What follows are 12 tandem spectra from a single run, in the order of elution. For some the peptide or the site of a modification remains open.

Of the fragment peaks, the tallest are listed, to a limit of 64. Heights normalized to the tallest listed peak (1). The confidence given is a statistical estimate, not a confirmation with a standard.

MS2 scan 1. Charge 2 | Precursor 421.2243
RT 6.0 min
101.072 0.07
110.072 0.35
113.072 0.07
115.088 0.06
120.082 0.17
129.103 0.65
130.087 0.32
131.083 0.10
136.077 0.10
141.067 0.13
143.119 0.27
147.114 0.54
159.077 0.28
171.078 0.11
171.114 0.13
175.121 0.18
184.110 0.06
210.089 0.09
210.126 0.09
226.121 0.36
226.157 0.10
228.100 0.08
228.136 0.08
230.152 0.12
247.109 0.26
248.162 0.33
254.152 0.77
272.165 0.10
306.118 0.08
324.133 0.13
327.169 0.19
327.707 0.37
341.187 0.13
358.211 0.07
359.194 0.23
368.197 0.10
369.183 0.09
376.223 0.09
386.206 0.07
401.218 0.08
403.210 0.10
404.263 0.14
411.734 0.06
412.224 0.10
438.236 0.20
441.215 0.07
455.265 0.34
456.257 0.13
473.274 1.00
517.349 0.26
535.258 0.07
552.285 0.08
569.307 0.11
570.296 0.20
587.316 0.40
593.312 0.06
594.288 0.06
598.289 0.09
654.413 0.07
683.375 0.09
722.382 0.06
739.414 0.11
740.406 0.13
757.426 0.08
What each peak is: 147.114 -> y(1), 248.162 -> y(2), 376.223 -> y(3), 473.274 -> y(4), 570.296 -> y(5), 683.375 -> y(6), 740.406 -> y(7), 159.077 -> b(2), 272.165 -> b(3), 369.183 -> b(4), 594.288 -> b(6), 129.103 -> y(1)-H2O, 130.087 -> y(1)-NH3, 230.152 -> y(2)-H2O, 358.211 -> y(3)-H2O, 359.194 -> y(3)-NH3, 455.265 -> y(4)-H2O, 456.257 -> y(4)-NH3, 228.136 -> y(4)-H2O^2+, 552.285 -> y(5)-H2O, 722.382 -> y(7)-H2O, 141.067 -> b(2)-H2O, 254.152 -> b(3)-H2O, 131.083 -> a(2), 341.187 -> a(4), 412.224 -> p-H2O^2+, 143.119 -> int. GL-CO, 171.114 -> int. GL, 226.121 -> int. PQ, 327.169 -> int. PQT, 101.072 -> Imm-Q
Ranking:
- TGLN[Ammonia-loss]PQTK 70%

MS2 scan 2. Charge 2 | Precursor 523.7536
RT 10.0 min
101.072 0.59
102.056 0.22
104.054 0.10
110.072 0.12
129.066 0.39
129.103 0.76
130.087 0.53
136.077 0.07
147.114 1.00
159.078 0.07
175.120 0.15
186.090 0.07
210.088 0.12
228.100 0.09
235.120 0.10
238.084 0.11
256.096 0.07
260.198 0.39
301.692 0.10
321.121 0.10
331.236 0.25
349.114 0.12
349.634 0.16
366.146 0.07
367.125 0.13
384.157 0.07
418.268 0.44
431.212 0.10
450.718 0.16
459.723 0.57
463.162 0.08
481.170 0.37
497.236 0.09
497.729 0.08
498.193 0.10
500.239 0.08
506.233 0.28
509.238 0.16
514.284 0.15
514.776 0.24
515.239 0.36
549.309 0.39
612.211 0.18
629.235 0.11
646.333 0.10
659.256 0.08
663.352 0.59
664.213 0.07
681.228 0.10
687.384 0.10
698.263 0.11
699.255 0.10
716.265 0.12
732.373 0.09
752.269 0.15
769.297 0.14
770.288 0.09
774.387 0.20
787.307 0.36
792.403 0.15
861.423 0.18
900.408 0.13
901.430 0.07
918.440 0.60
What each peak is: 147.114 -> y(1), 260.198 -> y(2), 331.236 -> y(3), 418.268 -> y(4), 549.309 -> y(5), 663.352 -> y(6), 792.403 -> y(7), 861.423 -> y(8), 431.212 -> y(8)^2+, 918.440 -> y(9), 459.723 -> y(9)^2+, 129.066 -> b(2), 186.090 -> b(3), 384.157 -> b(5), 498.193 -> b(6), 629.235 -> b(7), 716.265 -> b(8), 787.307 -> b(9), 129.103 -> y(1)-H2O, 130.087 -> y(1)-NH3, 774.387 -> y(7)-H2O, 450.718 -> y(9)-H2O^2+, 366.146 -> b(5)-H2O, 481.170 -> b(6)-NH3, 612.211 -> b(7)-NH3, 698.263 -> b(8)-H2O, 769.297 -> b(9)-H2O, 770.288 -> b(9)-NH3, 101.072 -> a(2), 515.239 -> p-NH3^2+, 159.078 -> int. SA, 238.084 -> int. GS[Dehydrated]E-H2O, 256.096 -> int. GS[Dehydrated]E, 102.056 -> Imm-E, 104.054 -> Imm-M
Ranking:
- GAGS[Dehydrated]ENMSALK 70%
- GAGSE[Dehydrated]NMSALK 15%
The peaks do not settle the modification site.

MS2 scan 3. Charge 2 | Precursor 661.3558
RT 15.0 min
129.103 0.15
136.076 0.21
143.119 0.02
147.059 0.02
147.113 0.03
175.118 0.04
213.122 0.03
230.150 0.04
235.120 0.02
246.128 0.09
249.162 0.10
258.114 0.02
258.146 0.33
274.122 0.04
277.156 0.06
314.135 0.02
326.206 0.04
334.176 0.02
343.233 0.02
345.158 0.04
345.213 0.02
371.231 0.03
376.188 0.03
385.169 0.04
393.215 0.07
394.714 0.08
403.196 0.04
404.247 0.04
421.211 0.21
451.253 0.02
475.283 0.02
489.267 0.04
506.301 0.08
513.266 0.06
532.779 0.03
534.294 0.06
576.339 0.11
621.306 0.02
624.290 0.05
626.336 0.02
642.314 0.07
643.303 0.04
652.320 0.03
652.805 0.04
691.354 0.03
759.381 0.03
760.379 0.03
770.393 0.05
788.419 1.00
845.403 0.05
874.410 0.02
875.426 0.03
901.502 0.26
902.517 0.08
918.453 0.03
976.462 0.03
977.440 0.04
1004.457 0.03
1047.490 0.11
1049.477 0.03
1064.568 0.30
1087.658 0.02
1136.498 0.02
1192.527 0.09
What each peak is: 147.113 -> y(1), 404.247 -> y(3), 475.283 -> y(4), 576.339 -> y(5), 691.354 -> y(6), 788.419 -> y(7), 394.714 -> y(7)^2+, 901.502 -> y(8), 451.253 -> y(8)^2+, 1064.568 -> y(9), 532.779 -> y(9)^2+, 258.146 -> b(3), 421.211 -> b(4), 534.294 -> b(5), 918.453 -> b(9), 129.103 -> y(1)-H2O, 770.393 -> y(7)-H2O, 403.196 -> b(4)-H2O, 230.150 -> a(3), 393.215 -> a(4), 506.301 -> a(5), 249.162 -> int. IY-CO, 277.156 -> int. IY, 314.135 -> int. PDT, 334.176 -> int. GIY, 513.266 -> int. PDTAK, 642.314 -> int. PDTAKE, 136.076 -> Imm-Y
Ranking:
- SGIYLPDTAKEK 99%
Molecular formula: C59H96N14O20
Calculated monoisotopic mass: 1320.6925 Da
Intensity explained: 72%

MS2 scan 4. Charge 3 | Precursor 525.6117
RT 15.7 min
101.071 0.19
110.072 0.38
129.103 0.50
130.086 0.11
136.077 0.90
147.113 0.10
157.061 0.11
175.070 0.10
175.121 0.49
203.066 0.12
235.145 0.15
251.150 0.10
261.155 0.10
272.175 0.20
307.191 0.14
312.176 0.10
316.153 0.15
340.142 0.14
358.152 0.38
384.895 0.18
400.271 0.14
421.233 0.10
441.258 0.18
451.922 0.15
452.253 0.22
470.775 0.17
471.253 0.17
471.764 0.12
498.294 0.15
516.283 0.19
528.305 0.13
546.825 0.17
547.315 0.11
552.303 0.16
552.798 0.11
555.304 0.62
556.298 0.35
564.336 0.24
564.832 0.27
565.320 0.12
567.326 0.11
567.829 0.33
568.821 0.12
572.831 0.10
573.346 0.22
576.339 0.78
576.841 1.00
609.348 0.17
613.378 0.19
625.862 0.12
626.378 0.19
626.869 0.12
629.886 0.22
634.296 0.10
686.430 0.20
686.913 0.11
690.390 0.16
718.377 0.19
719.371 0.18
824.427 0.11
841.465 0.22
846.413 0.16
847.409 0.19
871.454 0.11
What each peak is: 175.121 -> y(1), 272.175 -> y(2), 400.271 -> y(3), 613.378 -> y(6), 307.191 -> y(6)^2+, 841.465 -> y(9), 421.233 -> y(9)^2+, 470.775 -> y(10)^2+, 552.303 -> y(11)^2+, 451.922 -> y(13)^3+, 358.152 -> b(3), 634.296 -> b(5), 847.409 -> b(8), 824.427 -> y(9)-NH3, 340.142 -> b(3)-H2O, 110.072 -> Imm-H, 136.077 -> Imm-Y, 452.253 -> y(13)^3+ iso1
Ranking:
- GYHLYVGGNGGVKPR isolated at M+1 70%

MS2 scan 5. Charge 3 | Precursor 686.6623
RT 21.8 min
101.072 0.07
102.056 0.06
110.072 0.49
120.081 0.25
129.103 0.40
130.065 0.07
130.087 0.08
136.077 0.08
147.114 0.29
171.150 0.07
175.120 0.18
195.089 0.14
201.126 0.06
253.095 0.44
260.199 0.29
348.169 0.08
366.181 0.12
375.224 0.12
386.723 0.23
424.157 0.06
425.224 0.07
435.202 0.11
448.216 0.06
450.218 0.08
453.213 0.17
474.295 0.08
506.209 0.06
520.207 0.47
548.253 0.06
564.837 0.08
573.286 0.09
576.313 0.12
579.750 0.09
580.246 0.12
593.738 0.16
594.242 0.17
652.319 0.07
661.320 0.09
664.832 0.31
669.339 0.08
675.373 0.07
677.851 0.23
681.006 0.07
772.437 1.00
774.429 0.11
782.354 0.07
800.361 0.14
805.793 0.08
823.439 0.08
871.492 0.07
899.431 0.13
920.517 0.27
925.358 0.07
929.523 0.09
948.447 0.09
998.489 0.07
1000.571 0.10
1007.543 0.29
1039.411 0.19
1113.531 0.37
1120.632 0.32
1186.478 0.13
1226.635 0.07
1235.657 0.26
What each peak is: 175.120 -> y(1), 448.216 -> y(4), 576.313 -> y(5), 675.373 -> y(6), 772.437 -> y(7), 386.723 -> y(7)^2+, 871.492 -> y(8), 195.089 -> b(2), 925.358 -> b(7), 1039.411 -> b(8), 520.207 -> b(8)^2+, 1186.478 -> b(9), 593.738 -> b(9)^2+, 1000.571 -> y(9)-H2O, 102.056 -> Imm-E, 110.072 -> Imm-H, 120.081 -> Imm-F, 136.077 -> Imm-Y, 594.242 -> b(9)^2+ iso1
Ranking:
- GHYHEDWNFVPVKTGDR isolated at M+1 99%
Molecular formula: C93H129N27O27
Calculated monoisotopic mass: 2055.9551 Da
Intensity explained: 39%

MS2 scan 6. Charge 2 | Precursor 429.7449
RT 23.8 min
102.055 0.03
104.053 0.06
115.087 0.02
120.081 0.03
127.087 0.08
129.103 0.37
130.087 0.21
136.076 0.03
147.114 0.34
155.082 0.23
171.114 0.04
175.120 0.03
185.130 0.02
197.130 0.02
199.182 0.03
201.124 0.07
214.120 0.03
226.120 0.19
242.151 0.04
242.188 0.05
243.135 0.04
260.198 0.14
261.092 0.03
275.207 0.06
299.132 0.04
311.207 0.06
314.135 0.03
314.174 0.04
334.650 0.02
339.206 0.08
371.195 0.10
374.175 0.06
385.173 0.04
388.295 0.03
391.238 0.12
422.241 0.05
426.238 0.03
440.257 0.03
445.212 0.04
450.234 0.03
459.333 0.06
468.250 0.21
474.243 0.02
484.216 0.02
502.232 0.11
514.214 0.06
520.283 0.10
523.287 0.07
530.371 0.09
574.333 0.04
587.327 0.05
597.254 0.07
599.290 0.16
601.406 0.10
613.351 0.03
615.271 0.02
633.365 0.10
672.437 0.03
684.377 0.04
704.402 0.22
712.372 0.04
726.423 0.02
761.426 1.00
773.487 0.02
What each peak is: 147.114 -> y(1), 260.198 -> y(2), 391.238 -> y(3), 520.283 -> y(4), 633.365 -> y(5), 704.402 -> y(6), 761.426 -> y(7), 155.082 -> b(2), 226.120 -> b(3), 339.206 -> b(4), 468.250 -> b(5), 599.290 -> b(6), 712.372 -> b(7), 129.103 -> y(1)-H2O, 130.087 -> y(1)-NH3, 242.188 -> y(2)-H2O, 450.234 -> b(5)-H2O, 127.087 -> a(2), 311.207 -> a(4), 684.377 -> a(7), 185.130 -> int. AL, 242.151 -> int. GAL, 243.135 -> int. LE, 261.092 -> int. EM, 314.174 -> int. ALE, 371.195 -> int. GALE, 374.175 -> int. LEM, 445.212 -> int. ALEM, 102.055 -> Imm-E, 104.053 -> Imm-M
Ranking:
- PGALEMLK 99%
Molecular formula: C38H67N9O11S
Calculated monoisotopic mass: 857.4681 Da
Intensity explained: 74%

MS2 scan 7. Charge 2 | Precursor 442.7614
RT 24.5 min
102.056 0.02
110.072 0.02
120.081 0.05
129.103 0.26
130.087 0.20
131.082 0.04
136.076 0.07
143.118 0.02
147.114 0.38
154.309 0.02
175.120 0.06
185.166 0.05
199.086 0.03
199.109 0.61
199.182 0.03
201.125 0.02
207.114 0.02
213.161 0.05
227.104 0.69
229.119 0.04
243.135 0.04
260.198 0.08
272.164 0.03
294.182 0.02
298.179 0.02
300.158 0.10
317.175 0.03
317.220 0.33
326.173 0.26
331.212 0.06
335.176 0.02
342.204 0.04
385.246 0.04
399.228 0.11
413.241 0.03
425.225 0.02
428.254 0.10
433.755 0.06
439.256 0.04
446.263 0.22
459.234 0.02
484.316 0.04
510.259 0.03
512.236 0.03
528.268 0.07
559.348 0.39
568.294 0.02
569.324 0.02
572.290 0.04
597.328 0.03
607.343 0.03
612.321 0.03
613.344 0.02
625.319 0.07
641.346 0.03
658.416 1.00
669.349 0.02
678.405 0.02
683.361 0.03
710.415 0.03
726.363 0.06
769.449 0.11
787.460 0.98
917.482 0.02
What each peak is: 147.114 -> y(1), 260.198 -> y(2), 317.220 -> y(3), 446.263 -> y(4), 559.348 -> y(5), 658.416 -> y(6), 787.460 -> y(7), 227.104 -> b(2), 326.173 -> b(3), 439.256 -> b(4), 625.319 -> b(6), 129.103 -> y(1)-H2O, 130.087 -> y(1)-NH3, 428.254 -> y(4)-H2O, 769.449 -> y(7)-H2O, 199.109 -> a(2), 298.179 -> a(3), 597.328 -> a(6), 433.755 -> p-H2O^2+, 185.166 -> int. VI-CO, 201.125 -> int. EV-CO, 213.161 -> int. VI, 229.119 -> int. EV, 243.135 -> int. IE, 300.158 -> int. IEG, 342.204 -> int. EVI, 399.228 -> int. VIEG, 413.241 -> int. IEGL, 102.056 -> Imm-E
Ranking:
- PEVIEGLK 99%
Molecular formula: C40H69N9O13
Calculated monoisotopic mass: 883.5015 Da
Intensity explained: 84%

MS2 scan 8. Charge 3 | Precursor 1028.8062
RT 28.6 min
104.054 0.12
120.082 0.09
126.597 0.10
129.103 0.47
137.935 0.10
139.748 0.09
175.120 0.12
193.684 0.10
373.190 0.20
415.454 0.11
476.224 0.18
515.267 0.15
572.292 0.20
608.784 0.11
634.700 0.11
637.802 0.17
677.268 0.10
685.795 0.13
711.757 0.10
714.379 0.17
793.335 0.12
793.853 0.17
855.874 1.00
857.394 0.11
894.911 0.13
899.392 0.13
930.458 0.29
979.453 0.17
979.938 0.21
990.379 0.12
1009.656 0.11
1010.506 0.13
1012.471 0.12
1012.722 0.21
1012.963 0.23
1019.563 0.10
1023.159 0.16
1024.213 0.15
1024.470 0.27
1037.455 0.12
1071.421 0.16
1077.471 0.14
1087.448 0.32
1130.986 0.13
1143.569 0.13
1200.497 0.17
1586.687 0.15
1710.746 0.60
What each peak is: 175.120 -> y(1), 476.224 -> y(3), 899.392 -> y(8), 1071.421 -> y(10), 685.795 -> y(13)^2+, 1710.746 -> y(16), 855.874 -> y(16)^2+, 1077.471 -> y(20)^2+, 714.379 -> b(7), 930.458 -> b(9), 515.267 -> b(10)^2+, 1143.569 -> b(11), 572.292 -> b(11)^2+, 637.802 -> b(12)^2+, 677.268 -> y(13)-NH3^2+, 104.054 -> Imm-M
Ranking:
- GTVKNDVSEVNMVPGWGLEGDGHGGDWDR isolated at M+1 90%
Molecular formula: C131H195N39O46S
Calculated monoisotopic mass: 3082.3839 Da
Intensity explained: 43%

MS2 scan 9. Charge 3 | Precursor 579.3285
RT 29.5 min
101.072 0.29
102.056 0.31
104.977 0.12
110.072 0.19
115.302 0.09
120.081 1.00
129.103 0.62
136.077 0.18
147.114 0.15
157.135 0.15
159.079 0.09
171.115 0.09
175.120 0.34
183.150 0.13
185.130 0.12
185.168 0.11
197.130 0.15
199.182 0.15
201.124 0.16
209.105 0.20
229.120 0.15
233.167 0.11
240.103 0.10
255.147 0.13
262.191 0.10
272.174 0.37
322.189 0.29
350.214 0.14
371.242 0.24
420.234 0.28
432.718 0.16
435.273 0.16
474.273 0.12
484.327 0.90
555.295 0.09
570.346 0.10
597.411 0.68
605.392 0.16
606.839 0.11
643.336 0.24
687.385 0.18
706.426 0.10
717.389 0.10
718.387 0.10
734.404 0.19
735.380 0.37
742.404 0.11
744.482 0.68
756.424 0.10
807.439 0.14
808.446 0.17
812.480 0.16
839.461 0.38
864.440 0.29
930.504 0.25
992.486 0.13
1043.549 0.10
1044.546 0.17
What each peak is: 175.120 -> y(1), 272.174 -> y(2), 371.242 -> y(3), 484.327 -> y(4), 597.411 -> y(5), 744.482 -> y(6), 209.105 -> b(2), 322.189 -> b(3), 435.273 -> b(4), 735.380 -> b(7), 432.718 -> b(8)^2+, 992.486 -> b(9), 255.147 -> y(2)-NH3, 197.130 -> int. VP, 201.124 -> int. LN[Deamidated]-CO, 229.120 -> int. LN[Deamidated], 101.072 -> Imm-Q, 102.056 -> Imm-E, 110.072 -> Imm-H, 120.081 -> Imm-F
Ranking:
- AHLLN[Deamidated]GQEQFLLVPR 80%
- AHLLNGQ[Deamidated]EQFLLVPR 10%
The peaks do not settle the modification site.

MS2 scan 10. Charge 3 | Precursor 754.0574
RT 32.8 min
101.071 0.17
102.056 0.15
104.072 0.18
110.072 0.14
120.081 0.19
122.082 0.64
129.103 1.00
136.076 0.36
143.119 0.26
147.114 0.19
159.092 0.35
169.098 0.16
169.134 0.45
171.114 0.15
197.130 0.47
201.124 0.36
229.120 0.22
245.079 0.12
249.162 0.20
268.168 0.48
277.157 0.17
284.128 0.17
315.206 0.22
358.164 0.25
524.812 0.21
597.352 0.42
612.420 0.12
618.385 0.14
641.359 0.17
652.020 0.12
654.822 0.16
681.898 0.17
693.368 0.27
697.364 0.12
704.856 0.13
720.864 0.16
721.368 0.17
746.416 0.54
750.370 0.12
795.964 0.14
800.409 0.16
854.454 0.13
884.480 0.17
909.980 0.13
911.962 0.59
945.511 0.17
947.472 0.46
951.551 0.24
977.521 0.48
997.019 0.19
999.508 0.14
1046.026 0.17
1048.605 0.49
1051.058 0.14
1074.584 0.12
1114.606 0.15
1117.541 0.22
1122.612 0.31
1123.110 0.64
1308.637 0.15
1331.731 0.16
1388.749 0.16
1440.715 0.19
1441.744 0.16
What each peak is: 147.114 -> y(1), 315.206 -> y(3), 1440.715 -> y(13), 720.864 -> y(13)^2+, 911.962 -> y(17)^2+, 947.472 -> y(18)^2+, 997.019 -> y(19)^2+, 697.364 -> y(20)^3+, 171.114 -> b(2), 268.168 -> b(3), 129.103 -> y(1)-H2O, 201.124 -> y(2)-NH3, 249.162 -> y(5)-H2O^2+, 143.119 -> a(2), 284.128 -> int. PAD, 120.081 -> Imm-F, 136.076 -> Imm-Y, 721.368 -> y(13)^2+ iso1
Ranking:
- GIPVAPADVPVYNPAFDVTPAK, carrying a sodium ion in place of a proton (+21.982 Da) at an undetermined site 35%

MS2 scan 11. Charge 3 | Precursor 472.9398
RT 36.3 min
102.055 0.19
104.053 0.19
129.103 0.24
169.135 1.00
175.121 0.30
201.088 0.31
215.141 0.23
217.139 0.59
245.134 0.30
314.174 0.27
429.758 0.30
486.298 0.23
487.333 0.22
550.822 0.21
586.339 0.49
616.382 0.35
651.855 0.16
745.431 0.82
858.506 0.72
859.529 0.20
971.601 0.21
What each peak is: 175.121 -> y(1), 487.333 -> y(4), 616.382 -> y(5), 745.431 -> y(6), 858.506 -> y(7), 429.758 -> y(7)^2+, 971.601 -> y(8), 486.298 -> y(8)^2+, 550.822 -> y(9)^2+, 586.339 -> y(10)^2+, 651.855 -> y(11)^2+, 245.134 -> b(2), 217.139 -> a(2), 201.088 -> int. AE, 314.174 -> int. AEL, 102.055 -> Imm-E, 104.053 -> Imm-M
Ranking:
- LMAELLEELAKR isolated at M+1 99%
Molecular formula: C62H110N16O19S
Calculated monoisotopic mass: 1414.7854 Da
Intensity explained: 78%

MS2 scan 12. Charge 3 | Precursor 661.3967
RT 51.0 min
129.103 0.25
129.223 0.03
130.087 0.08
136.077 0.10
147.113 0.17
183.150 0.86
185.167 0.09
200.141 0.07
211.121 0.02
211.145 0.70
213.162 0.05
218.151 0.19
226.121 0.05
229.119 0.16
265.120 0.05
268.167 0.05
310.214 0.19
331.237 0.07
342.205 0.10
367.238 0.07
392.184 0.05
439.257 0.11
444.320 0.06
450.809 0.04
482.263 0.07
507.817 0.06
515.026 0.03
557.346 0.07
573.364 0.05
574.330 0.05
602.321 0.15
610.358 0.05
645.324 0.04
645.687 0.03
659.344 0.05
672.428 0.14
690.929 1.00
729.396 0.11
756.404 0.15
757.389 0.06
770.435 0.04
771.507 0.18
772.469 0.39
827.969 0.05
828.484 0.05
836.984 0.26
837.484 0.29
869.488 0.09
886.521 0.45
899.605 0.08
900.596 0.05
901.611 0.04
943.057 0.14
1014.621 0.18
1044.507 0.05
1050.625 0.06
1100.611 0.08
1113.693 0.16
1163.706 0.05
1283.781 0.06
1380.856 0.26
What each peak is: 147.113 -> y(1), 218.151 -> y(2), 331.237 -> y(3), 444.320 -> y(4), 573.364 -> y(5), 672.428 -> y(6), 771.507 -> y(7), 899.605 -> y(8), 1014.621 -> y(9), 507.817 -> y(9)^2+, 1113.693 -> y(10), 557.346 -> y(10)^2+, 1380.856 -> y(13), 690.929 -> y(13)^2+, 772.469 -> y(14)^2+, 836.984 -> y(15)^2+, 886.521 -> y(16)^2+, 943.057 -> y(17)^2+, 211.145 -> b(2), 310.214 -> b(3), 439.257 -> b(4), 602.321 -> b(5), 756.404 -> b(7), 869.488 -> b(8), 129.103 -> y(1)-H2O, 130.087 -> y(1)-NH3, 200.141 -> y(2)-H2O, 827.969 -> y(15)-H2O^2+, 183.150 -> a(2), 574.330 -> a(5), 185.167 -> int. LV-CO, 213.162 -> int. LV, 229.119 -> int. VE, 268.167 -> int. PGI, 342.205 -> int. LVE, 367.238 -> int. PGIV, 392.184 -> int. VEY, 482.263 -> int. PGIVD, 610.358 -> int. PGIVDK, 136.077 -> Imm-Y, 837.484 -> y(15)^2+ iso1
Ranking:
- PLVEYPGIVDKVVELLAK 99%
Molecular formula: C94H156N20O26
Calculated monoisotopic mass: 1981.1500 Da
Intensity explained: 89%

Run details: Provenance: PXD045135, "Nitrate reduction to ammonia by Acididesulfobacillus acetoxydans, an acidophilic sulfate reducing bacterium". The sample was taken from Acididesulfobacillus acetoxydans. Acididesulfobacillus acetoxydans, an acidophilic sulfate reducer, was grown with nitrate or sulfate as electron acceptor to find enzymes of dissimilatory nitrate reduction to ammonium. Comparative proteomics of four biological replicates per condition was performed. Sample details: strain: DSM 29876; material: cells; medium: anoxic basal medium with glycerol and yeast extract; time: mid-exponential phase; treatment: nitrate as electron acceptor (20 mM nitrate). For digestion, trypsin was used. MS/MS on Orbitrap Exploris 480, fragmentation by HCD.